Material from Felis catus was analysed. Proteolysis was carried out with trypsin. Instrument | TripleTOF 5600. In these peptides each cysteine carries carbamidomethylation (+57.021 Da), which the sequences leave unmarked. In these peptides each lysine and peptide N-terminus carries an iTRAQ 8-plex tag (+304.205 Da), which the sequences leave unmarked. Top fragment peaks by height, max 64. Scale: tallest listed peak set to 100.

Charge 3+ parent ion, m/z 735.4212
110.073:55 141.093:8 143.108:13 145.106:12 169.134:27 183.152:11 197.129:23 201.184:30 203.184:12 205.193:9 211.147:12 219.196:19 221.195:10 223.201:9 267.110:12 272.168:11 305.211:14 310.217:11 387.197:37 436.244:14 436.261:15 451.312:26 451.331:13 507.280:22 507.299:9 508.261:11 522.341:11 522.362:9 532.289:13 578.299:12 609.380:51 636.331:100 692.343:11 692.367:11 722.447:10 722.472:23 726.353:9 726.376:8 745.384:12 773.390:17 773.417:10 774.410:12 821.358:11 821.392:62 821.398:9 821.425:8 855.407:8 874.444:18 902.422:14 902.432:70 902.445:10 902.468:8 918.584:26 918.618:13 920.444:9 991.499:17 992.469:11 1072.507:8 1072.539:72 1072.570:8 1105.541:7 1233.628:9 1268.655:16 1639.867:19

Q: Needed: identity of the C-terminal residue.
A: K, that is, lysine.

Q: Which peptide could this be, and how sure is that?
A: MAEHELGITPVLSAK [99%]

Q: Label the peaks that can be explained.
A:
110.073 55 imm(H)
141.093 8 ?
143.108 13 ?
145.106 12 ?
169.134 27 internal-PV-CO
183.152 11 ?
197.129 23 internal-PV
201.184 30 ?
203.184 12 ?
205.193 9 ?
211.147 12 ?
219.196 19 ?
221.195 10 ?
223.201 9 ?
267.110 12 internal-EH
272.168 11 ?
305.211 14 whole tag
310.217 11 ?
387.197 37 b4(2+)
436.244 14 ?
436.261 15 b1
451.312 26 y1
451.331 13 ?
507.280 22 ?
507.299 9 b2
508.261 11 b6(2+)
522.341 11 ?
522.362 9 y2
532.289 13 ?
578.299 12 ?
609.380 51 y3
636.331 100 b3
692.343 11 ?
692.367 11 b10(2+)
722.447 10 ?
722.472 23 y4
726.353 9 ?
726.376 8 ?
745.384 12 ?
773.390 17 b4
773.417 10 ?
774.410 12 ?
821.358 11 ?
821.392 62 ?
821.398 9 ?
821.425 8 ?
855.407 8 ?
874.444 18 ?
902.422 14 ?
902.432 70 b5
902.445 10 ?
902.468 8 ?
918.584 26 y6
918.618 13 ?
920.444 9 ?
991.499 17 ?
992.469 11 ?
1072.507 8 ?
1072.539 72 b7
1072.570 8 ?
1105.541 7 ?
1233.628 9 ?
1268.655 16 b9-H2O
1639.867 19 ?
Probable co-eluting peptide: GTDNEVAALQPPLVQLHEGHPYPR (4+), giving 532.289 -> y4, 821.392 -> b5, 855.407 -> y7, 991.499 -> b7, 992.469 -> y8, 1639.867 -> y14